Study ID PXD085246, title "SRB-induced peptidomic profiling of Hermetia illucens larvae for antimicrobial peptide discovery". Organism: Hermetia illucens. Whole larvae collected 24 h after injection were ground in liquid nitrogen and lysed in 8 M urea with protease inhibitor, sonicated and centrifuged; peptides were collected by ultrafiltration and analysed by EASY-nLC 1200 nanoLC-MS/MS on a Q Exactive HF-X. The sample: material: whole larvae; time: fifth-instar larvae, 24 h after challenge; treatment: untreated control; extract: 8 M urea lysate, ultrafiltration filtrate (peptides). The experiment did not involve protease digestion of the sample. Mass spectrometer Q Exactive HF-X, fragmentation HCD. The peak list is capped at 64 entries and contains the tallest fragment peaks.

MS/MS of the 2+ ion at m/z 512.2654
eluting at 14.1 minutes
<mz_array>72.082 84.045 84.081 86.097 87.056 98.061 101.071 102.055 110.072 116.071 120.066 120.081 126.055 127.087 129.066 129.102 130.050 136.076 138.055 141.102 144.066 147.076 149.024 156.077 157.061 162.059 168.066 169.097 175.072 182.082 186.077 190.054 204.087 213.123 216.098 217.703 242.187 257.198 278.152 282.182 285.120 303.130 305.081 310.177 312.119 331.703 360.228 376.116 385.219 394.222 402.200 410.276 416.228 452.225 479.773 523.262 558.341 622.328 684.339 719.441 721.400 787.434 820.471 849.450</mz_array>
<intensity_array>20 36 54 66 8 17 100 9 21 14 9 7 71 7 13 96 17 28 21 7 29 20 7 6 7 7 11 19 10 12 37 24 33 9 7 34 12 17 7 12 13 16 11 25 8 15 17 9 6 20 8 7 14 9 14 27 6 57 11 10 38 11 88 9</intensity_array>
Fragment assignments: 182.082 is y1 +Y, 452.225 is y3 +RN, 523.262 is y4 +A, 622.328 is y5 +V, 721.400 is y6 +V, 849.450 is y7 +Q, 175.072 is b2 +SS, 303.130 is b3 +Q, 402.200 is b4 +V, 157.061 is b2-H2O, 285.120 is b3-H2O, 147.076 is a2, 72.082 is imm(V), 84.045 is imm(Q-NH3), 87.056 is imm(N), 101.071 is imm(Q), 136.076 is imm(Y)
Candidate sequences:
  SSQVVARNY 99%
PTMs: none
Formula: C43H70N14O15
Mass error: +1.7 ppm
Neutral mass: 1022.516 Da
Stretches of unproven order: R7-N8